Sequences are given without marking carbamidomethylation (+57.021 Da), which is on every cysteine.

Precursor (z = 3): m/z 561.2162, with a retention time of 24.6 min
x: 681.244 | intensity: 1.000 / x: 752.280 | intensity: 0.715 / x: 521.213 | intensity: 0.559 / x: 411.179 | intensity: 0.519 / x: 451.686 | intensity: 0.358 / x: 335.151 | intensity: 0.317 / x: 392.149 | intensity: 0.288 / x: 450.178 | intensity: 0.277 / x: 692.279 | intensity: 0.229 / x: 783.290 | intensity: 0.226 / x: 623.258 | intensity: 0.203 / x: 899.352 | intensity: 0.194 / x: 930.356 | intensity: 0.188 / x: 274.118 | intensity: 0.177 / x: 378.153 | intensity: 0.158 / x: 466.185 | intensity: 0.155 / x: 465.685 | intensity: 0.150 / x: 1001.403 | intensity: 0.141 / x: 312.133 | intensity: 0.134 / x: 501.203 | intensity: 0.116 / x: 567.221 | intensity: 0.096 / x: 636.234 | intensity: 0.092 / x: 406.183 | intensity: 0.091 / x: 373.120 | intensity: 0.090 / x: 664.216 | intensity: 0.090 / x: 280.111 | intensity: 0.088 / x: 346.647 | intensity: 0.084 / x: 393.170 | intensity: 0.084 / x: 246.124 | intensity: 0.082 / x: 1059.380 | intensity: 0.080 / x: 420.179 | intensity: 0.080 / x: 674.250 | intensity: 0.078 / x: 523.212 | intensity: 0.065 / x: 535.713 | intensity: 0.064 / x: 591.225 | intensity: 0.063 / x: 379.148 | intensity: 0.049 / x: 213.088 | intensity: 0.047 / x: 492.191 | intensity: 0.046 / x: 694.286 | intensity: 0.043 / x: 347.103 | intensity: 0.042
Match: no reliable match

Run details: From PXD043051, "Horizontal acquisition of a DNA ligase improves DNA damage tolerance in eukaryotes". Sampled organism(s): Adineta vaga. The sample: material: whole animal soluble protein extract. The peptides result from digestion with trypsin. Measurements were performed with timsTOF Pro as the instrument.